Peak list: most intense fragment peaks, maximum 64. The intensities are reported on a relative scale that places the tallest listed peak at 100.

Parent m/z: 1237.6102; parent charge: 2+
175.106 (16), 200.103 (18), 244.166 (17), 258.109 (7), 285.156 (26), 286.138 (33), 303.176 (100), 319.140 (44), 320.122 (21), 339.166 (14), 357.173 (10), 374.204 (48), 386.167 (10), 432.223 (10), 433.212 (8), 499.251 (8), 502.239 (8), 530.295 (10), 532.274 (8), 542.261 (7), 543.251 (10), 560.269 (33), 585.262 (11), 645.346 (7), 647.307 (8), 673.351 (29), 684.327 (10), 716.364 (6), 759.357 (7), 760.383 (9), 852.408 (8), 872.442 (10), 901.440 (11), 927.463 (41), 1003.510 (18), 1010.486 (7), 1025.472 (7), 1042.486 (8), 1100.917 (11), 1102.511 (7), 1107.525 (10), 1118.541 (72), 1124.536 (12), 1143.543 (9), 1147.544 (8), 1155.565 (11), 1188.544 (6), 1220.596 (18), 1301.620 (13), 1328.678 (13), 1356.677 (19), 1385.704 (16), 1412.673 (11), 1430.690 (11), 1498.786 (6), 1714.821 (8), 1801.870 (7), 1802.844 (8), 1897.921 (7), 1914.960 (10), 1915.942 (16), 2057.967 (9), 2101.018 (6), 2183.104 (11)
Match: unknown
Neutral mass: 2473.206 Da

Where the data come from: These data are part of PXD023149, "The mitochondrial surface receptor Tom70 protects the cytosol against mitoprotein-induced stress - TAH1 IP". The sample was obtained from Saccharomyces cerevisiae. Recorded for this sample: material: cell lysate; extract: GFP-Trap immunoprecipitate. The digest was prepared with trypsin. Instrument of acquisition: Q Exactive HF. Multiply charged fragments may be listed at their singly charged m/z, since the data were charge-deconvoluted.